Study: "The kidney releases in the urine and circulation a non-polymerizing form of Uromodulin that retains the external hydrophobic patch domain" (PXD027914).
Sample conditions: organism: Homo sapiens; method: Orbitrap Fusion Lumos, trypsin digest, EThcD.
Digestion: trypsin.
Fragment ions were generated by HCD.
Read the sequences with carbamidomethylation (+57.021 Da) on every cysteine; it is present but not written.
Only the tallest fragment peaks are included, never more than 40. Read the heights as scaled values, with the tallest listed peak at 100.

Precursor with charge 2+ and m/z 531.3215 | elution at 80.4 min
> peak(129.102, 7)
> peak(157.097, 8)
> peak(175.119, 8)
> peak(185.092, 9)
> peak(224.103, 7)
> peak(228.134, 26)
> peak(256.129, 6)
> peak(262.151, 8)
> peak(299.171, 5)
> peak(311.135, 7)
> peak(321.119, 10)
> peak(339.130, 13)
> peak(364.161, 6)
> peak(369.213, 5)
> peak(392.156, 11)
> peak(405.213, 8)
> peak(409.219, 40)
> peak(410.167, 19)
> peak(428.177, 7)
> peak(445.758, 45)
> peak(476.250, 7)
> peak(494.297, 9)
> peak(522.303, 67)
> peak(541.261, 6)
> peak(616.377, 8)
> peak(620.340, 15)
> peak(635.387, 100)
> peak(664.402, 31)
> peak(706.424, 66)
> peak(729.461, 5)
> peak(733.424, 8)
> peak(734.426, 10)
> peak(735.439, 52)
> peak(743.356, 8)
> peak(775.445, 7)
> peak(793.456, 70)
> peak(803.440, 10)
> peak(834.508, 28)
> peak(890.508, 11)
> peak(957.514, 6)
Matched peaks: y4 494.297, y6 664.402, y7 735.439, y8 834.508, b3 228.134, y1-H2O 129.102
Sequence: GGIVAGIYALK
Assignment confidence: 90%
Intensity explained: 20%
Looks chimeric with: DGPSALIFSR/2 at m/z 531.78, with y1 175.119, y2 262.151, y3 409.219, b5 428.177, y4 522.303, b6 541.261, y5 635.387, y6 706.424, y7 793.456, y8 890.508